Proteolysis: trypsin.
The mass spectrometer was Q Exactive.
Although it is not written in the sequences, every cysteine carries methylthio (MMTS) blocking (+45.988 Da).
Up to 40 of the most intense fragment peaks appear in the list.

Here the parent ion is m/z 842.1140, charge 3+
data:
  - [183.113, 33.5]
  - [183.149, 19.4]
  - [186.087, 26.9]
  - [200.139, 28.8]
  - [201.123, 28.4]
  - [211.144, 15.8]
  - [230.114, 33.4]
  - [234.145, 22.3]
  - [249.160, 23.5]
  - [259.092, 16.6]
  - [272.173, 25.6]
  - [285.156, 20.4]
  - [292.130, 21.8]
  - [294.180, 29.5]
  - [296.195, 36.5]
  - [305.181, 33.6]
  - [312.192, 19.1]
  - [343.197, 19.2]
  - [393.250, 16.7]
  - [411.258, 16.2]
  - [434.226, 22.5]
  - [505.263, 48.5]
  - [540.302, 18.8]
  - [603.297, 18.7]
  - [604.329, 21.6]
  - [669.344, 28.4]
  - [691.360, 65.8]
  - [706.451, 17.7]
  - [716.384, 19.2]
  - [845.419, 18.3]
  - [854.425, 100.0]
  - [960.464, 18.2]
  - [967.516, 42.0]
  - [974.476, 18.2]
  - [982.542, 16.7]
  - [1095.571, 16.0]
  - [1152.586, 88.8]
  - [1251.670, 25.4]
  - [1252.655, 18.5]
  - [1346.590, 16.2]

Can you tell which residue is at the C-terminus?
Lysine (K)

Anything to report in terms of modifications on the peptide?
No, there is none to report.

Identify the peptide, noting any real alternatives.
VTLPLTVEEYQVGQLYSVAEASK
Estimated probability: 99%
Runners-up: none

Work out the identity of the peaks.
[(234.145, "y(2) +SK"), (305.181, "y(3) +A"), (434.226, "y(4) +E"), (505.263, "y(5) +A"), (604.329, "y(6) +V"), (691.360, "y(7) +S"), (854.425, "y(8) +Y"), (967.516, "y(9) +L"), (1095.571, "y(10) +Q"), (1152.586, "y(11) +G"), (1251.670, "y(12) +V"), (201.123, "b(2) +VT"), (411.258, "b(4) +LP"), (982.542, "b(9)"), (183.113, "b(2)-H2O"), (296.195, "b(3)-H2O"), (393.250, "b(4)-H2O"), (706.451, "b(7)-H2O"), (183.149, "int LP-CO"), (186.087, "int GQ"), (211.144, "int LP"), (259.092, "int EE"), (285.156, "int QVG"), (292.130, "int YQ"), (294.180, "int TLP-H2O"), (312.192, "int TLP"), (540.302, "int PLTVE"), (669.344, "int PLTVEE")]